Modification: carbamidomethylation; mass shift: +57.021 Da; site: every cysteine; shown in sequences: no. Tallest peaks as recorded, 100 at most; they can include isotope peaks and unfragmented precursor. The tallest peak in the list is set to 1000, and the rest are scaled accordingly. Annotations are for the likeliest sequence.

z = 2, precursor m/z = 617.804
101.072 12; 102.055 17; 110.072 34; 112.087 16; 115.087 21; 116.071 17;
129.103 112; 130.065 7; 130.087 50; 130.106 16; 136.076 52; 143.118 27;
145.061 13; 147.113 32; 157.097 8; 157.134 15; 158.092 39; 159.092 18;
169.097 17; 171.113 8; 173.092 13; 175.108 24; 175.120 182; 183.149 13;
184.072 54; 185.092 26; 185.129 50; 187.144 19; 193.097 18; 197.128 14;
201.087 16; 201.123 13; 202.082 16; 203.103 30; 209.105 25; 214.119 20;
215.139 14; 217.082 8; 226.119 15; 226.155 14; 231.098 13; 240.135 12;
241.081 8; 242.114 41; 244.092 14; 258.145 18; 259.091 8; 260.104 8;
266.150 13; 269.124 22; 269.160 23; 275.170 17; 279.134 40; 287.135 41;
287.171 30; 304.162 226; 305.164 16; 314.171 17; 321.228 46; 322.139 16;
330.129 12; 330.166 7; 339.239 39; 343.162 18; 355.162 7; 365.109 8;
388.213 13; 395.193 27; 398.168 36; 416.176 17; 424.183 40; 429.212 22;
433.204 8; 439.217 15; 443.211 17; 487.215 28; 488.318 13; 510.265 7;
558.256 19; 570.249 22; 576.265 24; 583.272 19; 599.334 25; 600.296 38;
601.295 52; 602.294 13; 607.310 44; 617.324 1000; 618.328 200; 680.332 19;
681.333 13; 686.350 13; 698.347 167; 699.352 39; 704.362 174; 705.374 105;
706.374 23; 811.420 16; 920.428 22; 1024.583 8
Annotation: [(102.055, "immonium E"), (129.103, "y1-H2O"), (130.087, "y1-NH3"), (130.106, "y1-H2O+i"), (136.076, "immonium Y"), (145.061, "b2"), (147.113, "y1"), (184.072, "b3-H2O"), (202.082, "b3"), (258.145, "y2-H2O"), (439.217, "y3"), (607.310, "y5"), (686.350, "y6-H2O"), (704.362, "y6"), (920.428, "y8")]
Likeliest peptide: GSGLSEPPAYEK
Posterior probability: 0.99
Modifications: none | Cleavages seen: 7 of 11 | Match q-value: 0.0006 | Species: Neurospora crassa | Measured neutral mass: 1233.593 Da | Order not fixed by the main ion series: G1-S2, S5-E6, P8-A9, Y10-E11

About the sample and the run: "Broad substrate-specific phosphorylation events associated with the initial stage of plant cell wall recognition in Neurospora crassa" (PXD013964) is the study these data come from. The sample comes from Neurospora crassa. The peptides come from proteins digested with trypsin. Acquisition instrument: Q Exactive.